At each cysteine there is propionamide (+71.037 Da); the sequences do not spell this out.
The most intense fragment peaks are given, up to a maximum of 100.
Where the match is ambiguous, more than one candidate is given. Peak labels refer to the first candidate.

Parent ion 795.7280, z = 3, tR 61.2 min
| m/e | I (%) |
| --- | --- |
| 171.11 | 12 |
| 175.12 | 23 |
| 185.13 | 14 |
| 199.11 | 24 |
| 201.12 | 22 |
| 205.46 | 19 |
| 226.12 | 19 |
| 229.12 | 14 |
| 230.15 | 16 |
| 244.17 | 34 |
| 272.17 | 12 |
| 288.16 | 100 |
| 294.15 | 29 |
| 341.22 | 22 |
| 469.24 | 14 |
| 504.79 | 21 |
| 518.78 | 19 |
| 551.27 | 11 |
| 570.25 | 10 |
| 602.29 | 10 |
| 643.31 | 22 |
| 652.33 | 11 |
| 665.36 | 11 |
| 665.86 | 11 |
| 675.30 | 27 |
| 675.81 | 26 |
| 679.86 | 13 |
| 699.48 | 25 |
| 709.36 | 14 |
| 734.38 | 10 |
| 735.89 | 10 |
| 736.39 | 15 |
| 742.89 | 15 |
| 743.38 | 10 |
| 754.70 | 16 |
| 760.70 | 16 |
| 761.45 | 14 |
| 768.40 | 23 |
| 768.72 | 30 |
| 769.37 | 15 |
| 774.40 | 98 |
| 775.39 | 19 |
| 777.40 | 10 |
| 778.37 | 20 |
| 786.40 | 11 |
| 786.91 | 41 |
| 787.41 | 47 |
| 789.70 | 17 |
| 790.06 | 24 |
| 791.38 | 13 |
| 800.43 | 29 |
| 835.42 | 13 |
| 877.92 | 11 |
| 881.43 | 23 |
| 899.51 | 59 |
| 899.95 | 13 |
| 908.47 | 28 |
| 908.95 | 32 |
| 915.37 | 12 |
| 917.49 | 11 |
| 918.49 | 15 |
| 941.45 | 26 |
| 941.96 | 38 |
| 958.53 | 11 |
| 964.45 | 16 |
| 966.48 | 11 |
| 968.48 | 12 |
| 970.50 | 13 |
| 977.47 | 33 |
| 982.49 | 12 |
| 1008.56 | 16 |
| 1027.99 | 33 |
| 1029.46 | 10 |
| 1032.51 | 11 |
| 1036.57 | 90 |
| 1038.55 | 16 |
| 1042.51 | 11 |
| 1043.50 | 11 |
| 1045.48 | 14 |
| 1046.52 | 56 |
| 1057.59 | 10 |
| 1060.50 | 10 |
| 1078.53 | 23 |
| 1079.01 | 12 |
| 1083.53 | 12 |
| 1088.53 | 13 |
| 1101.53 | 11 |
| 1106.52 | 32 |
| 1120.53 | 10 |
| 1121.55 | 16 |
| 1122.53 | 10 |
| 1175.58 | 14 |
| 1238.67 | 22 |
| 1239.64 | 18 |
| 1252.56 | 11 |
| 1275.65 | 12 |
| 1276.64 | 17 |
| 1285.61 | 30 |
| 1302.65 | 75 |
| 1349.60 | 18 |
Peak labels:
294.15	y2 +M[Oxidation]K
570.25	y4 +FE
915.37	y7 +ESE
1252.56	y10 +SHL
1349.60	y11 +P
675.30	y11^2
899.51	b9
1036.57	b10 +H
518.78	b10^2
735.89	b14^2
800.43	b15^2 +E
908.47	b17^2 +SE
1046.52	b19^2 +FE
230.15	y2-CH4SO
1101.53	y9-CH4SO
1285.61	y11-CH4SO
643.31	y11-CH4SO^2
1106.52	y20-NH3^2
835.42	b16-NH3^2
899.95	b17-NH3^2
774.40	precursor-CH4SO^3
790.06	precursor-NH3^3
736.39	b14^2 isotope
ID: RPVGIGVYGHPSHLESEFEM[Oxidation]K
Assignment confidence: fairly high, 90%
Elemental formula: C106H161N29O32S; Theoretical neutral mass: 2384.1583 Da; Intensity explained: 31%; Bonds covered: 7 of 20; Source protein: UPF0669 protein C6orf120 (C6orf120, Q7Z4R8); Protein's organism: Homo sapiens

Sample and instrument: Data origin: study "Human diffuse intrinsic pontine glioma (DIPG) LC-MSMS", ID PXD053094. This one is from Homo sapiens. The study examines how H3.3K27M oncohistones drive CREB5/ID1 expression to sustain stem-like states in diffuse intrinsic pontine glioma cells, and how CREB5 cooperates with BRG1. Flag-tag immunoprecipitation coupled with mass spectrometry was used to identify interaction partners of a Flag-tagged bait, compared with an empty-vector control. Recorded for this sample: material: anti-Flag immunoprecipitate from whole-cell lysate; extract: Flag affinity pull-down, SDS-PAGE gel bands. Protease for the digest: trypsin. Instrument: Q Exactive HF, HCD.